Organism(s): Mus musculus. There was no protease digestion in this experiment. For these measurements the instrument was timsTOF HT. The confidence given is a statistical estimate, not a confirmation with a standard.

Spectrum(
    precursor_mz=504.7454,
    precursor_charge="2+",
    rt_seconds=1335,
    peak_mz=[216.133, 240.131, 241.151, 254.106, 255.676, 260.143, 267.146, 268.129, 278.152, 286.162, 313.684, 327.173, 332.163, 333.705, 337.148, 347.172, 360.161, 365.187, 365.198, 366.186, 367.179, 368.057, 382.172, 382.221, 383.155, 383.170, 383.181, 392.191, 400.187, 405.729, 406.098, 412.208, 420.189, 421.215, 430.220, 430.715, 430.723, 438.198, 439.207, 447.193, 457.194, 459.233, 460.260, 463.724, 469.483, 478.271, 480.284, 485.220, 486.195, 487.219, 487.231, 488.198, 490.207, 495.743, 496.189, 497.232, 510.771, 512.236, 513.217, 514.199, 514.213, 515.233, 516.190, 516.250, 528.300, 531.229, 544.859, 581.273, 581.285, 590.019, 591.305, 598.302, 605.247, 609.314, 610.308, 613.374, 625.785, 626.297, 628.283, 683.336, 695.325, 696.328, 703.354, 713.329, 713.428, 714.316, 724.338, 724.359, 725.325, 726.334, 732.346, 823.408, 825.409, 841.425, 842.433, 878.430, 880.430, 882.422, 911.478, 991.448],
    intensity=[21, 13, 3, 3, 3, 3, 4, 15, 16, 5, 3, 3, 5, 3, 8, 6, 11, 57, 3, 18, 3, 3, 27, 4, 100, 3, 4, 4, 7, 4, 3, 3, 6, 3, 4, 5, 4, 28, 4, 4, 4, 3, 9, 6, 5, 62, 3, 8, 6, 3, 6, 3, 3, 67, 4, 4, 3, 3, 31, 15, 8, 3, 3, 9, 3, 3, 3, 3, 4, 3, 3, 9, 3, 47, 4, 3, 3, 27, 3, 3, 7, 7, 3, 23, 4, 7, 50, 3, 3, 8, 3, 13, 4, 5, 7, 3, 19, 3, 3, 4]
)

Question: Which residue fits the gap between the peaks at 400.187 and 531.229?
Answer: The step is 131.042; methionine (M) has residue mass 131.040 and matches it.

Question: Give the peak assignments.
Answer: 278.152: y2+, 365.187: y3+, 478.271: y4+, 609.314: y5+, 724.338: y6+, 823.408: y7+, 412.208: y7++, 880.430: y8+, 400.187: b4+, 531.229: b5+, 430.220: b8++, 260.143: y2-H2O+, 347.172: y3-H2O+, 460.260: y4-H2O+, 591.305: y5-H2O+, 267.146: b3-H2O+, 268.129: b3-NH3+, 382.172: b4-H2O+, 383.155: b4-NH3+, 513.217: b5-H2O+, 514.199: b5-NH3+, 626.297: b6-H2O+, 713.329: b7-H2O+, 714.316: b7-NH3+, 841.425: b8-H2O+, 421.215: b8-H2O++, 495.743: prec-H2O++, 216.133: internal SK, 332.163: internal MIS, 360.161: internal DMI, 447.193: internal DMIS, 430.723: b8++ iso1

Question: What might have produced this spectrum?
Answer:
1. QGVDMISKM [99%]

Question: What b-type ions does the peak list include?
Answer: b4, b5 and b8.